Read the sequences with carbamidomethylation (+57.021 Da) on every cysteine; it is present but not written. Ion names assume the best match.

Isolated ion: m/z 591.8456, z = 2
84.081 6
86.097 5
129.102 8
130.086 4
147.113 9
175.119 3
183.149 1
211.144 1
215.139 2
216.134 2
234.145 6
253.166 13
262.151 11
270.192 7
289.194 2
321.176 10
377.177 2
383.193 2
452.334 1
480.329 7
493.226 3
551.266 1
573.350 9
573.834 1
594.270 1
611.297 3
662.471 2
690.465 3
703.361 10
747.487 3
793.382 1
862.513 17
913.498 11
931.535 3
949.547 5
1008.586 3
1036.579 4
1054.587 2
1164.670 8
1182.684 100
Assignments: y1 at 147.113; y2 at 234.145; y3 at 321.176; y5 at 493.226; y7 at 703.361; y9 at 913.498; b2 at 270.192; b4 at 480.329; b5^2 at 289.194; b6 at 690.465; b7 at 747.487; b8 at 862.513; b9 at 949.547; b10 at 1036.579; y1-18 at 129.102; y1-17 at 130.086; y2-18 at 216.134; b2-17 at 253.166; b9-18 at 931.535; a4 at 452.334; a6 at 662.471; a10 at 1008.586; prec at 1182.684; PL-28 internal at 183.149; PL internal at 211.144; PLGD internal at 383.193; immonium K-17 at 84.081; immonium L/I at 86.097
Potential peptides: {"LRPLPLGDSSK": 0.99}
Modifications: none | Error: -0.1 ppm | Cleavages seen: 8 of 10 | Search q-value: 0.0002 | Organism: Candidatus Nitrosocaldus

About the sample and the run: The material is from Candidatus Nitrosocaldus cavascurensis. The study investigates the subunit composition of the archaeal ammonia monooxygenase (AMO) complex using blue-native PAGE complexome profiling of membrane protein complexes. This dataset covers the thermophilic ammonia-oxidizing archaeon Nitrosocaldus cavascurensis, grown as a bioreactor batch culture; selected gel bands from one membrane preparation were analysed by mass spectrometry. The sample: material: cell membrane fraction; medium: freshwater medium with 1 mM ammonium chloride and 1 mM pyruvate; setting: bioreactor batch culture at 68 °C, pH 7.0; extract: n-dodecyl-beta-D-maltoside solubilized membrane proteins, blue-native PAGE gel bands. The digesting enzyme was trypsin. Instrument | Q Exactive HF. The software merged each recognised isotope cluster into one peak at charge 1.